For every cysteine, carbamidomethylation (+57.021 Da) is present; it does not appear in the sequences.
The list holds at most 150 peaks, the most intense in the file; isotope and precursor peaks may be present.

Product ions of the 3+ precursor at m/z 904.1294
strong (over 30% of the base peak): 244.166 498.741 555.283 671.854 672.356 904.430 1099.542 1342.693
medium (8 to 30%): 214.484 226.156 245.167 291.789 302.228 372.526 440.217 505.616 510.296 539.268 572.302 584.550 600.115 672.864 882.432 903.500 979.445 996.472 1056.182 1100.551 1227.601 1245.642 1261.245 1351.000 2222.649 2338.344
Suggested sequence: PLEGLSNGNNITSAPPFASAK[+72.0211]AAADPK [about even, 40%]; or none of these [about even, 60%]
Ions assigned:
| m/z | ion |
|---|---|
| 671.854 | y13++ |
| 244.166 | y2 |
| 555.283 | y6-NH3 |
| 672.356 | y13++ M+1 |
| 1342.693 | y13 |
| 996.472 | b10 |
| 1245.642 | y12 |
| 572.302 | y6 |
| 510.296 | b5 |
| 672.864 | y13++ M+2 |
| 245.167 | y2 M+1 |
| 226.156 | y2-H2O |
| 979.445 | b10-NH3 |
| 882.432 | b9 |

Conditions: The sample derives from Homo sapiens. Digestion of the proteins employed trypsin. Fragment spectra were generated by HCD and measured on Q Exactive HF.